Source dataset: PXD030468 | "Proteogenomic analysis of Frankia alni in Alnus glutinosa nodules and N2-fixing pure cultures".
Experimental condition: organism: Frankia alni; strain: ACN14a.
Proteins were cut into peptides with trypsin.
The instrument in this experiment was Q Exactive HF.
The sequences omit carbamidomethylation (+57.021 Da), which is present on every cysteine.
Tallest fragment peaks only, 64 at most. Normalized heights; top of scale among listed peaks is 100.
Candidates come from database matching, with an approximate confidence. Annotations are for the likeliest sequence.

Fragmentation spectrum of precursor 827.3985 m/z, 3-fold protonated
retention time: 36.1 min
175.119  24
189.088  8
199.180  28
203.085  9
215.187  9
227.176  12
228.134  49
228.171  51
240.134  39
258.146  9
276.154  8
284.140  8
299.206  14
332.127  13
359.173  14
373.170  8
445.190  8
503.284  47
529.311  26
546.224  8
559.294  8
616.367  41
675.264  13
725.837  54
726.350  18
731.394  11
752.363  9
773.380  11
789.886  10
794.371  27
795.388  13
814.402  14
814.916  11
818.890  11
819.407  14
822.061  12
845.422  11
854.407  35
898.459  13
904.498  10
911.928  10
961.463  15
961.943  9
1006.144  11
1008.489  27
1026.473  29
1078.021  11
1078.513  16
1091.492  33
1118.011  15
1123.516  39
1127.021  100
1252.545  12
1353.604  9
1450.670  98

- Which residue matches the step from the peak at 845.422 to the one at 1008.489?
  Gap: 163.067 | Match: tyrosine (Y) | Residue mass: 163.063

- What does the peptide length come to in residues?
  22 residues in total.

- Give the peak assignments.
  276.15 y2 +EK, 503.28 y5 +GGL, 616.37 y6 +I, 731.39 y7 +D, 845.42 y8 +N, 1008.49 y9 +Y, 1123.52 y10 +D, 1252.55 y11 +E, 1353.60 y12 +T, 1450.67 y13 +P, 725.84 y13^2, 789.89 y14^2 +K, 854.41 y15^2 +E, 911.93 y16^2 +D, 961.46 y17^2 +V, 1091.49 y19^2 +ME, 1127.02 y20^2 +A, 228.17 b2 +VK, 299.21 b3 +A, 559.29 b5 +ME, 773.38 b7 +VD, 258.15 y2-18, 1118.01 y20-18^2, 203.09 internal AM, 228.13 internal IGG, 332.13 internal AME, 373.17 internal DEK

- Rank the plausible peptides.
  VKAMEVDEKPTEDYNDIGGLEK
Est. probability: 99%

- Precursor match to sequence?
  Error in ppm: -2.1 (calculated m/z 827.4002).

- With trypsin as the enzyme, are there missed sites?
  Missed cleavage count: 1; located after K2.

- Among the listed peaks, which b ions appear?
  b2, b3, b5 and b7.

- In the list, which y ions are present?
  y2, y5, y6, y7, y8, y9, y10, y11, y12, y13, y14, y15, y16, y17, y19 and y20.